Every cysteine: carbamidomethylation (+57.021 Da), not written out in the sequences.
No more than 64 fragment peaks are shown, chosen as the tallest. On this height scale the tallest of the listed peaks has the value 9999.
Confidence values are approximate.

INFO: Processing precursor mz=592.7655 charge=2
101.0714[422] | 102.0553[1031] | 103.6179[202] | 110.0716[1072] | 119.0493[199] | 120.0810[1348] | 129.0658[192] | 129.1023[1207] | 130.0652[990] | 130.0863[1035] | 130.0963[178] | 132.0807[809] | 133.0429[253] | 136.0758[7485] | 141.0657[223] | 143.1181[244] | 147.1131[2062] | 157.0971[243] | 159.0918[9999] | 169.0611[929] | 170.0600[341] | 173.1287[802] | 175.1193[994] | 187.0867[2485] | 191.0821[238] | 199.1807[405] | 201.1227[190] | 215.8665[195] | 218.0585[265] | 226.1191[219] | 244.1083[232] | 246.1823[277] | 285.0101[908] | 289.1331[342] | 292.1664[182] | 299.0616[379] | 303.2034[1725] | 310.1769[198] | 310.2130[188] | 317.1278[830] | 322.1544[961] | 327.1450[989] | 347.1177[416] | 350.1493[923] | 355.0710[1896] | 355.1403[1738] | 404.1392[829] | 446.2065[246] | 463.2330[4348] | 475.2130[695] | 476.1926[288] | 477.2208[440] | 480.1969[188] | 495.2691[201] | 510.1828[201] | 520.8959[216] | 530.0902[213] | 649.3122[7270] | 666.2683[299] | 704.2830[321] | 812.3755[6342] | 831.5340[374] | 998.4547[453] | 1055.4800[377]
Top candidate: EGWYWCGVK, probability 99%
Calculated mass: 1183.5121 Da; Error: +3.7 ppm; Source protein: Polymeric immunoglobulin receptor (PIGR, P01833); Stretches of unproven order: none
Ion assignments: y1 = 147.1131; y2 = 246.1823; y3 = 303.2034; y4 = 463.2330; y5 = 649.3122; y6 = 812.3755; y7 = 998.4547; y8 = 1055.4800; y1-H2O = 129.1023; y1-NH3 = 130.0863; y4-NH3 = 446.2065; b2-H2O = 169.0611; b3-H2O = 355.1403; b5-H2O = 704.2830; a1 = 102.0553; GV internal = 157.0971; CG internal = 218.0585; GW internal = 244.1083; CGV internal = 317.1278; WY-CO internal = 322.1544; WC internal = 347.1177; WY internal = 350.1493; WCG internal = 404.1392; YWC internal = 510.1828; immonium C(cam) = 133.0429; immonium Y = 136.0758; immonium W = 159.0918

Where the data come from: The material is from Homo sapiens. The sample: material: stimulated saliva; extract: LysC and trypsin digest; method: nano-LC C18 reversed phase, Q Exactive HF, top12 DDA HCD. Precursor fragmentation: HCD.